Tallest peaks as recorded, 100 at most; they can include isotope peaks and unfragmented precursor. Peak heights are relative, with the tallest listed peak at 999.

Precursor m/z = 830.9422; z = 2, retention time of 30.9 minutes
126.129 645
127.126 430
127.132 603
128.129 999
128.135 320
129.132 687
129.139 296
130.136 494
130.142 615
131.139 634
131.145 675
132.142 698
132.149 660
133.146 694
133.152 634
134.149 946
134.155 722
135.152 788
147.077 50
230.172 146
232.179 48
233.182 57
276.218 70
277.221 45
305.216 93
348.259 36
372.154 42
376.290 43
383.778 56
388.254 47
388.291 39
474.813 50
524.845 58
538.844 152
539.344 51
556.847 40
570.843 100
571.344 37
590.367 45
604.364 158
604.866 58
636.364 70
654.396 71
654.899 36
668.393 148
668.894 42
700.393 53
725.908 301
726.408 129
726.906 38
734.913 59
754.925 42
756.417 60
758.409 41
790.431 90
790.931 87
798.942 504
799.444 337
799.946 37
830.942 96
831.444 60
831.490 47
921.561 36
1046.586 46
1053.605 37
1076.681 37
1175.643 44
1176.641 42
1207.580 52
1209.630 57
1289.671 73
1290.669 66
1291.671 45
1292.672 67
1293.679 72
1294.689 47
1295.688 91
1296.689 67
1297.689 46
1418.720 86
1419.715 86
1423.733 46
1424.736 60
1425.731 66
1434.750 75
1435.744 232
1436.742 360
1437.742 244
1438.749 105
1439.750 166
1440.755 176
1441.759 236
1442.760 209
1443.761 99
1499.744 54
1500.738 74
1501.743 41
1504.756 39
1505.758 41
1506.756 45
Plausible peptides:
#1 [+304.2071]-M[+15.9949]K[+304.2071]QQMQDQ	90%
Calculated mass: 1659.8570 Da
Error: +7.8 ppm
Explained intensity: 69%
Bonds covered: 5 of 7
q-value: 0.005
From protein: Septin-5 (Septin5, Q9Z2Q6)
Residues: 362-369
Species: Mus musculus
Fragment matches: 128.129: reporter ion | 134.149: reporter ion | 135.152: reporter ion | 134.155: reporter ion | 132.142: reporter ion | 133.146: reporter ion | 129.132: reporter ion | 131.145: reporter ion | 132.149: reporter ion | 126.129: reporter ion | 133.152: reporter ion | 131.139: reporter ion | 130.142: reporter ion | 127.132: reporter ion | 798.942: p-CH4SO^2+ | 130.136: reporter ion | 127.126: reporter ion | 799.444: p-CH4SO^2+ iso1 | 128.135: reporter ion | 129.139: reporter ion | 570.843: b4^2+ | 830.942: p^2+ | 305.216: whole tag | 636.364: b5^2+ | 831.444: p^2+ iso1 | 1209.630: y7 | 700.393: b6^2+ | 147.077: y1 | 372.154: y3-H2O | 1076.681: b4-CH4SO | 799.946: p-CH4SO^2+ iso2 | 571.344: b4^2+ iso1

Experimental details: This sample is of Mus musculus origin. Experimental condition: run type: fraction series; material: hippocampus; fraction: 1. The protein sample was treated with trypsin for digestion. The fragmentation method was HCD, and the measurements were made on Orbitrap Exploris 480.